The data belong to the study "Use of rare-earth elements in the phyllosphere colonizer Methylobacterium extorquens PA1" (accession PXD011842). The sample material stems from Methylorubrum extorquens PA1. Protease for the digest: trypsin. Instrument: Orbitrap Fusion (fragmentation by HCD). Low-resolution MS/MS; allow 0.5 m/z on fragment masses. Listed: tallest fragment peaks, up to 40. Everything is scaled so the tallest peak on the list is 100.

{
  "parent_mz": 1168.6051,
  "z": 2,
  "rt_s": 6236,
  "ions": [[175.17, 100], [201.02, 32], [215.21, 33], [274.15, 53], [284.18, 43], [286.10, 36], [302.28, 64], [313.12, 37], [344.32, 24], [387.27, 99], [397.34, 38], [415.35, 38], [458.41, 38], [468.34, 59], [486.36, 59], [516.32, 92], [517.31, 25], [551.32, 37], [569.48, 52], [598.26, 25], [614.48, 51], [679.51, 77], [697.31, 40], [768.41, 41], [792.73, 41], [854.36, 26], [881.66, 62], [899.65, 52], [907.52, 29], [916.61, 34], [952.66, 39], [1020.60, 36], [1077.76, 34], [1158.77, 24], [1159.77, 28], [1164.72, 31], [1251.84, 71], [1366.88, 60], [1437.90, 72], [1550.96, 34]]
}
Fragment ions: 175.17 (y1+ +R); 387.27 (y3+ +LV); 516.32 (y4+ +E); 679.51 (y5+ +Y); 792.73 (y6+ +L); 907.52 (y7+ +D); 1020.60 (y8+ +L); 1077.76 (y9+ +G); 1164.72 (y10+ +S); 1251.84 (y11+ +S); 1366.88 (y12+ +D); 1437.90 (y13+ +A); 1550.96 (y14+ +L); 302.28 (b3+ +AET); 415.35 (b4+ +L); 486.36 (b5+ +A); 614.48 (b6+ +Q); 899.65 (b9+ +TAL); 284.18 (b3-H2O+); 397.34 (b4-H2O+); 468.34 (b5-H2O+); 881.66 (b9-H2O+); 952.66 (b10-H2O+); 458.41 (a5+); 274.15 (a3+ or y2+); 1159.77 (precursor-H2O++); 517.31 (y4+ isotope)
Peptide: AETLAQTALADSSGLDLYELVR
Certainty: secure, 99%
Could also be: none
Formula: C101H166N26O37 | Precursor mass error: +2.1 ppm | Explained intensity: 76% | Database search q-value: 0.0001 | Order not fixed by the main ion series: A1-T3, T7-A8, L20-V21